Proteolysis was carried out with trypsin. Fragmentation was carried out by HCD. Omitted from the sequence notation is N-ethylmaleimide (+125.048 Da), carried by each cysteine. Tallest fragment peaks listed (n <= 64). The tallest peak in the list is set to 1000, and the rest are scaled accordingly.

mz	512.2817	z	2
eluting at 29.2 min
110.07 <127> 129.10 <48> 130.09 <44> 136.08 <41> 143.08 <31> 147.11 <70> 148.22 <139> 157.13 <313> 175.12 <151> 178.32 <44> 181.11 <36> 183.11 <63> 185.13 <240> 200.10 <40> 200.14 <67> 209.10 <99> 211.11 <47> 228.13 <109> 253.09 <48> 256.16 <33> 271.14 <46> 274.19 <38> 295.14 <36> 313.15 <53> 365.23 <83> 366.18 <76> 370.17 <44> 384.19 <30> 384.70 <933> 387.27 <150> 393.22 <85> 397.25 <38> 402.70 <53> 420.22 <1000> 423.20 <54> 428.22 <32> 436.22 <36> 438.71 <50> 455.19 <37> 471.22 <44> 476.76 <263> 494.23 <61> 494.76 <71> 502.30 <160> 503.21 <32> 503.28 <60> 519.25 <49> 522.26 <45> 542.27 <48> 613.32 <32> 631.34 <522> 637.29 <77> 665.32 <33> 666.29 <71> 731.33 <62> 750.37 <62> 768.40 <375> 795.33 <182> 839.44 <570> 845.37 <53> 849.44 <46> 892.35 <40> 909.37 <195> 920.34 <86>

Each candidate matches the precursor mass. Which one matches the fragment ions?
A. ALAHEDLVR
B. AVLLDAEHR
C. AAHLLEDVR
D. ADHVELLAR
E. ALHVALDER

Choice A (ALAHEDLVR).

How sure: 99%
Fragment assignments: [(175.12, "y1"), (274.19, "y2"), (387.27, "y3"), (502.30, "y4"), (631.34, "y5"), (768.40, "y6"), (384.70, "y6^2"), (839.44, "y7"), (420.22, "y7^2"), (476.76, "y8^2"), (185.13, "b2"), (256.16, "b3"), (393.22, "b4"), (522.26, "b5"), (637.29, "b6"), (750.37, "b7"), (849.44, "b8"), (157.13, "a2"), (365.23, "a4"), (503.28, "prec-H2O^2"), (181.11, "AH-CO internal"), (209.10, "AH internal"), (110.07, "H immonium")]
Likely interfering peptide: LNEM[Oxidation]GWEK, 2+, precursor 511.73. Ions: y1 147.11, b2 228.13, y4 519.25, y5 666.29, y6 795.33, y7 909.37